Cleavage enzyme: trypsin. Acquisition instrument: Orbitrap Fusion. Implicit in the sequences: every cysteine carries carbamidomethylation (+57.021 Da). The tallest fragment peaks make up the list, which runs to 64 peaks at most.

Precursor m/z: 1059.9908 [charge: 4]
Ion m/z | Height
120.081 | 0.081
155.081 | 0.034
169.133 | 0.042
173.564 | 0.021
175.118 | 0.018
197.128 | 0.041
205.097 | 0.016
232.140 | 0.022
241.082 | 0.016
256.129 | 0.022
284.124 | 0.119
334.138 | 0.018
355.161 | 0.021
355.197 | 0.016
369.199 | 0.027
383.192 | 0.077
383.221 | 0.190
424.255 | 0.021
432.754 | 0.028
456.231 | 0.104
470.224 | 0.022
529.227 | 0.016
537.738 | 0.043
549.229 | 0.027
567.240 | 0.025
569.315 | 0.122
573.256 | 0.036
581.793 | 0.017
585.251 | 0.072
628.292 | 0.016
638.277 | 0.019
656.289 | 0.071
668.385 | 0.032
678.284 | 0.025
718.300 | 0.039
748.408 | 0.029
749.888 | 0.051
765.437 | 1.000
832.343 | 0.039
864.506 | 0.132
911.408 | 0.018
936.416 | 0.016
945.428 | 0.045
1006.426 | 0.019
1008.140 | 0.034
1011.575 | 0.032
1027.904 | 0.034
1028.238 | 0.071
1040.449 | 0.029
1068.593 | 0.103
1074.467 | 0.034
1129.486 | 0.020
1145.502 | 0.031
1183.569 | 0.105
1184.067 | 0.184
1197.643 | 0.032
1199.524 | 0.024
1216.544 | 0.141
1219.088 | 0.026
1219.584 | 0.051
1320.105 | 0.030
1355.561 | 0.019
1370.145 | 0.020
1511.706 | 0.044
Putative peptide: GSDSNKENIEAAPGEVSDAPPTKQDDEEEEGFVPVISHGR
Est. probability: 0.99
Mods: none; Chemical formula: C177H274N50O71; Intensity explained: 84%; Measured neutral mass: 4235.934 Da; Stretches of unproven order: G1-E7, P13-V16, S17-D18, P20-E29
Annotation: immonium F at 120.081, int(PG) at 155.081, int(VP-CO) at 169.133, y1+ at 175.118, int(VP) at 197.128, int(GF) at 205.097, y2+ at 232.140, int(PGE) at 284.124, int(EGF) at 334.138, int(APGE) at 355.161, y3+ at 369.199, int(PGEV) at 383.192, y7++ at 383.221, int(PPTK) at 424.255, y8++ at 432.754, y4+ at 456.231, int(PGEVS) at 470.224, b10-NH3++ at 529.227, b10++ at 537.738, y5+ at 569.315, b11++ at 573.256, int(PGEVSD) at 585.251, y6+ at 668.385, b7+ at 718.300, y7-NH3+ at 748.408, y7+ at 765.437, b8+ at 832.343, y8+ at 864.506, b19++ at 936.416, b9+ at 945.428, y9+ at 1011.575, y10+ at 1068.593, b10+ at 1074.467, b11+ at 1145.502, y21++ at 1183.569, y21++ isotope at 1184.067, y11+ at 1197.643, b12-NH3+ at 1199.524, b12+ at 1216.544, y22++ at 1219.088, y22++ isotope at 1219.584, y24++ at 1320.105